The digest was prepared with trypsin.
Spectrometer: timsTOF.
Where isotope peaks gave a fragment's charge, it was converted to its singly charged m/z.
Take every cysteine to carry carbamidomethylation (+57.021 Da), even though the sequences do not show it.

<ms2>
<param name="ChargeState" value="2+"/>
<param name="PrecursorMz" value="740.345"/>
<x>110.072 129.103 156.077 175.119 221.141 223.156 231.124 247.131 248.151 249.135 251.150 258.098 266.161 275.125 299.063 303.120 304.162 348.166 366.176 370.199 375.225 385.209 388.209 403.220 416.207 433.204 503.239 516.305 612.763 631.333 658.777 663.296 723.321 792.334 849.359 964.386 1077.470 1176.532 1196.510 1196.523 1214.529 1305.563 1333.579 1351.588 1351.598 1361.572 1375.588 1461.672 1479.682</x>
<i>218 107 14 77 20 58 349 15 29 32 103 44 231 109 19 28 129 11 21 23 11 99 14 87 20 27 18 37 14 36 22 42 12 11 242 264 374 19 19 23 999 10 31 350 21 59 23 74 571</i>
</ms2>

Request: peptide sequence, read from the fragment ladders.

The neutral mass of the precursor (m/z 740.345, 2+) is 1478.675 Da.

Stepping through the y ions from the C-terminus, beginning from water plus a proton (19.018):
y1 175.119: +156.101 = R
y2 304.162: +129.043 = E
y3 433.204: +129.042 = E
y5 663.296: +230.092 = a gap that fits E + T, or M + V (order open)
y6 792.334: +129.038 = E
y7 849.359: +57.025 = G
y8 964.386: +115.027 = D
y9 1077.470: +113.084 = L/I
y10 1214.529: +137.059 = H
y11 1351.588: +137.059 = H
Difference between MH+ and the last y ion: 128.09 = K

In the b series, reading runs from the N-terminus and begins at a proton (1.007):
b2 266.161: +265.154 = a gap that fits H + K (order open)
b3 403.220: +137.059 = H
b4 516.305: +113.085 = L/I
b5 631.333: +115.028 = D
b ion 1176.532: +545.199 = an unassigned stretch
b ion 1305.563: +129.031 = E
Delta mass, final b ion to full peptide (MH+ minus water): 156.11 = R

The steps fix KHHLDGE[gap 230.092]EER, where a mass stands for residues that they leave open. L = Leu or Ile.

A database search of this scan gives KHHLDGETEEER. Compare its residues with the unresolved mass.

The gap of 230.092 is TE, calculated 230.090.
The whole peptide comes to 1478.675 Da, against 1478.675 measured.

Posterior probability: 99%
Ions assigned:
- y10, 1214.529
- precursor, 1479.682
- y9, 1077.470
- y11, 1351.588
- y8, 964.386
- y7, 849.359
- b2, 266.161
- immonium H, 110.072
- y2, 304.162
- internal HH, 275.125
- internal HL, 251.150
- b3-H2O, 385.209
- b3, 403.220
- y1, 175.119
- internal HL-CO, 223.156
- y5, 663.296
- b4, 516.305
- b5, 631.333
- b2-NH3, 249.135
- y11-H2O, 1333.579
- b2-H2O, 248.151
- y3, 433.204
- y10-H2O, 1196.523
- internal HLD, 366.176
- b10, 1176.532
- internal HHLD, 503.239
- internal HH-CO, 247.131
- internal HHL, 388.209
- a3, 375.225
- y6, 792.334
- b11, 1305.563